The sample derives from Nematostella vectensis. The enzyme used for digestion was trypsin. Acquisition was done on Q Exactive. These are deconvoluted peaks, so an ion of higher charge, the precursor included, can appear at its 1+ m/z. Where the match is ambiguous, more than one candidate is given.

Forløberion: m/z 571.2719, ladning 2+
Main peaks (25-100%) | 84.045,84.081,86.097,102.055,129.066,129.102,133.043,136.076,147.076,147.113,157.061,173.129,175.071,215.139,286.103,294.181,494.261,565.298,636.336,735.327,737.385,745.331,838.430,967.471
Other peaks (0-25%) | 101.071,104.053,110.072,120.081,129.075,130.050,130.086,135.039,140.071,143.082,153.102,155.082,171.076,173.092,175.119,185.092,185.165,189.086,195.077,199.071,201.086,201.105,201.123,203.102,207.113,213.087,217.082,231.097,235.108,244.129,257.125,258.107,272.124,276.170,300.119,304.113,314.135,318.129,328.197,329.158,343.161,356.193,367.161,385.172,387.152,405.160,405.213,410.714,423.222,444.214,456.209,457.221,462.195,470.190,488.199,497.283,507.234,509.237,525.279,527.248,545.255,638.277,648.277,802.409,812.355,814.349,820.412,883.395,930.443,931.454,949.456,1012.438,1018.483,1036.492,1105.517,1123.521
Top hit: SSETTAAAEFK
Probability correct: 0.99
Modified residues: none; Elemental formula: C48H76N12O20; Monoisotopic mass: 1140.5299 Da; Mass error: -0.6 ppm; Matched intensity: 69%; Cleavages seen: 9 of 10; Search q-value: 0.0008; Termini: one end was not made by the enzyme; Stretches of unproven order: none
Fragment annotation: 84.045 imm. E-H2O; 84.081 imm. K-NH3; 102.055 imm. E; 120.081 imm. F; 129.102 y1-H2O; 130.086 y1-NH3; 143.082 internal AA; 147.076 a2; 147.113 y1; 155.082 internal TA-H2O; 157.061 b2-H2O; 173.092 internal TA; 175.071 b2; 185.092 internal TT-H2O; 189.086 internal SE-CO; 199.071 internal SE-H2O; 201.086 internal AE; 203.102 internal TT; 213.087 internal ET-H2O; 217.082 internal SE; 231.097 internal ET; 244.129 internal TAA; 272.124 internal AAE; 276.170 y2-H2O; 286.103 b3-H2O; 294.181 y2; 300.119 internal SET-H2O; 304.113 b3; 318.129 internal SET; 343.161 internal AAAE; 387.152 b4-H2O; 405.160 b4; 405.213 y3-H2O; 410.714 y8-H2O^2+; 423.222 y3; 488.199 b5-H2O; 494.261 y4; 565.298 y5; 636.336 y6; 648.277 b7; 737.385 y7; 820.412 y8-H2O; 838.430 y8; 949.456 y9-H2O; 967.471 y9; 1036.492 y10-H2O